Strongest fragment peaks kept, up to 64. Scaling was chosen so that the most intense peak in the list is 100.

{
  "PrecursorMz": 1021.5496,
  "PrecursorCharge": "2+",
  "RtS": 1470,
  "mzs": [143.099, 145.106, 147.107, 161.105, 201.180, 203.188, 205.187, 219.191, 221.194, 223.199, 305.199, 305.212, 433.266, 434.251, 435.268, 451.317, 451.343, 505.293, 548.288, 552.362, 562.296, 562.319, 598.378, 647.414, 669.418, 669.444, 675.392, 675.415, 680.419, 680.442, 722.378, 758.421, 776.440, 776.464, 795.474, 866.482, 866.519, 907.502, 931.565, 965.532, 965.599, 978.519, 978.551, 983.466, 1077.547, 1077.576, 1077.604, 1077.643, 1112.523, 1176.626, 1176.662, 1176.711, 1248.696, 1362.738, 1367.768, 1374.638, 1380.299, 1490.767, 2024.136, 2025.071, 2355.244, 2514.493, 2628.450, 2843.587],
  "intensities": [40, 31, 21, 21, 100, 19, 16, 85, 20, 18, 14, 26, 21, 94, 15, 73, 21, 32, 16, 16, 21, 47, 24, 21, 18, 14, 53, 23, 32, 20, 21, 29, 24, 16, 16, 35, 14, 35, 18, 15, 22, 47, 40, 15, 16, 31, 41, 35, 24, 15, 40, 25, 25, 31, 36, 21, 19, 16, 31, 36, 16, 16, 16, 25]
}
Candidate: (+304.21)-EAGITMAVVADQTK(+304.21), probability 0.99
Elemental formula: C74[13C]14H152N22[15N]2O28S
Calculated monoisotopic mass: 2041.1339 Da
Error: -24.1 ppm
Share of listed intensity explained: 40%
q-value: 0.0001
Measured neutral mass: 2041.085 Da
Order not shown by the fragments: A10-D11
Assignments: 451.317 = y1 +K(+304.21); 552.362 = y2 +T; 680.419 = y3 +Q; 866.482 = y5 +AD; 1367.768 = y10; 434.251 = b1 +(+304.21)-E; 505.293 = b2 +A; 562.319 = b3 +G; 675.392 = b4 +I; 776.440 = b5 +T; 907.502 = b6 +M; 978.519 = b7 +A; 1077.604 = b8 +V; 1176.662 = b9 +V; 1362.738 = b11 +AD; 1490.767 = b12 +Q; 1248.696 = y9-H2O; 758.421 = b5-H2O; 305.212 = cleaved tag

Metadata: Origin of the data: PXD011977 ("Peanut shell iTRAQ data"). The sample was obtained from Arachis hypogaea. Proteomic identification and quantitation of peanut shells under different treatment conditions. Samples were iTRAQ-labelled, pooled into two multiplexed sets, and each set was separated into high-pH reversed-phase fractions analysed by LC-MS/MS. Experimental condition: run type: fraction series; material: shell; extract: high-pH reversed-phase peptide fraction; itraq channels: mixed treatment conditions. Peptides were generated by digestion with trypsin. The data come from TripleTOF 5600.